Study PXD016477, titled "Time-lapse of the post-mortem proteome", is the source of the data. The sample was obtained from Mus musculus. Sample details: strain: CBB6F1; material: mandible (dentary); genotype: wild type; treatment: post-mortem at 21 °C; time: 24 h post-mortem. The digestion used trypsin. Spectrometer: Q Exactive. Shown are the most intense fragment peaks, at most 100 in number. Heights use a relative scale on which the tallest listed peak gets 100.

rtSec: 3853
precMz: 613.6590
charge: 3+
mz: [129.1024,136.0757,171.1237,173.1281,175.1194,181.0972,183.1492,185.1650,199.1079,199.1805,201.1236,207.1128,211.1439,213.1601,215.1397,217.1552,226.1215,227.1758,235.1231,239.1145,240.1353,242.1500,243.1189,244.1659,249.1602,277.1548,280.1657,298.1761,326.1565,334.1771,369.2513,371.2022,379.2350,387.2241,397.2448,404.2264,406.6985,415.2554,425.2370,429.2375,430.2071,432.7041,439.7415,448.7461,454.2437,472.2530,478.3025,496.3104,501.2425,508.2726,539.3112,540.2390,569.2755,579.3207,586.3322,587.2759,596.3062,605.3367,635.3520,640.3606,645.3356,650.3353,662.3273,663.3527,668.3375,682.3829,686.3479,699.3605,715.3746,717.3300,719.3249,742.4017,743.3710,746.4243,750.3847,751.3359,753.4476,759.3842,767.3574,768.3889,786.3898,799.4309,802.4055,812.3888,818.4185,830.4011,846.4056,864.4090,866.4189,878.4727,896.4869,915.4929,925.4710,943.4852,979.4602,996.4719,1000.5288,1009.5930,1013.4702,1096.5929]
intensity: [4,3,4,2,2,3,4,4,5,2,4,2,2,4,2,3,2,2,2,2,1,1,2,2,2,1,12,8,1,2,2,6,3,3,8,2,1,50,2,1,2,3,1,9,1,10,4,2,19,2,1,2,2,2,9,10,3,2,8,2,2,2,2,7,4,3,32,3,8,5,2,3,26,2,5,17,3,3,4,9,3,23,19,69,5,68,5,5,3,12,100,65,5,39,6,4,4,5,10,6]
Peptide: RETNLESLPLVDTHSK
Confidence in the match: confident, 99%
Other candidates: none found
Modifications: none
Formula: C78H131N23O28
Monoisotopic mass: 1837.9534 Da
Precursor error: +1.0 ppm
Backbone bonds with an ion: 9 of 15
From protein: Vimentin (Vim, P20152)
Position in protein: 424-439
Organism: Mus musculus
Measured neutral mass: 1837.955 Da
Specificity: one end was not made by the enzyme
Order not fixed by the main ion series: R1-N4, L5-E6, H14-K16
Fragment matches: 371.20 = y3, 472.25 = y4, 587.28 = y5, 686.35 = y6, 799.43 = y7, 896.49 = y8, 448.75 = y8++, 1096.59 = y10, 501.24 = b4, 743.37 = b6, 830.40 = b7, 943.49 = b8, 129.10 = y1-H2O, 454.24 = y4-H2O, 569.28 = y5-H2O, 668.34 = y6-H2O, 878.47 = y8-H2O, 439.74 = y8-H2O++, 812.39 = b7-H2O, 406.70 = b7-H2O++, 925.47 = b8-H2O, 715.37 = a6, 802.41 = a7, 915.49 = a8, 173.13 = internal-SL-CO, 183.15 = internal-LP-CO, 185.17 = internal-LV-CO, 201.12 = internal-SL, 211.14 = internal-LP, 213.16 = internal-LV, 239.11 = internal-TH, 280.17 = internal-SLP-H2O, 298.18 = internal-SLP, 425.24 = internal-PLVD, 429.24 = internal-LVDT